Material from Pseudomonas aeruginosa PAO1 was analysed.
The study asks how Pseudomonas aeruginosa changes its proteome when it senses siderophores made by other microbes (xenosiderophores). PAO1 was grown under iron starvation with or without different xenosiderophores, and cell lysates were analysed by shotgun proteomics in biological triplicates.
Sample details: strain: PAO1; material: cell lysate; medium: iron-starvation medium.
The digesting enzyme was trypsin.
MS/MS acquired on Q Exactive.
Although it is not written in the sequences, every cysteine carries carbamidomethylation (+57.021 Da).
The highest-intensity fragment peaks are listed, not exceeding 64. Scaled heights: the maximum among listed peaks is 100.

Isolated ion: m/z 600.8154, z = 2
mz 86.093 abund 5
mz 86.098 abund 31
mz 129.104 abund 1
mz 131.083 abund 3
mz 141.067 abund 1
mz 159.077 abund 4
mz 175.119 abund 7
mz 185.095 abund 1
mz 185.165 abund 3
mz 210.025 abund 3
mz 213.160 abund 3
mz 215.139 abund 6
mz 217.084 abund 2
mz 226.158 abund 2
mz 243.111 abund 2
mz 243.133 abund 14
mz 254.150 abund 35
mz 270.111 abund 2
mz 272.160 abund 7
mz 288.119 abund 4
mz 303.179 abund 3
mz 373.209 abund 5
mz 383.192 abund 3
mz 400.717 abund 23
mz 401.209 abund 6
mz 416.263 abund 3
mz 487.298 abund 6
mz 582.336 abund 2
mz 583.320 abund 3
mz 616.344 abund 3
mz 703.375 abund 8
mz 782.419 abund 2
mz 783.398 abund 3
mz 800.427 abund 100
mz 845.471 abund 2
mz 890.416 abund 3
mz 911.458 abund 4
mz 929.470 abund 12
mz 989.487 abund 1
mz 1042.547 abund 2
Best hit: GTLEPSEALQR
Posterior probability: 99%
Modifications: none; Calculated mass: 1199.6146 Da; Explained intensity: 87%; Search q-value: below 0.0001; From protein: Second ferric pyoverdine receptor FpvB (fpvB, Q9HWL3); Taxon: Pseudomonas aeruginosa
Ions assigned:
- immonium L/I, 86.098
- a2, 131.083
- b2-H2O, 141.067
- b2, 159.077
- y1, 175.119
- TL internal, 215.139
- SE internal, 217.084
- LE internal, 243.133
- b3-H2O, 254.150
- b3, 272.160
- SEA internal, 288.119
- y2, 303.179
- b4-H2O, 383.192
- y7^2+, 400.717
- y3, 416.263
- y4, 487.298
- y5, 616.344
- y6, 703.375
- y7-H2O, 782.419
- y7-NH3, 783.398
- y7, 800.427
- y8-H2O, 911.458
- y8, 929.470
- y9, 1042.547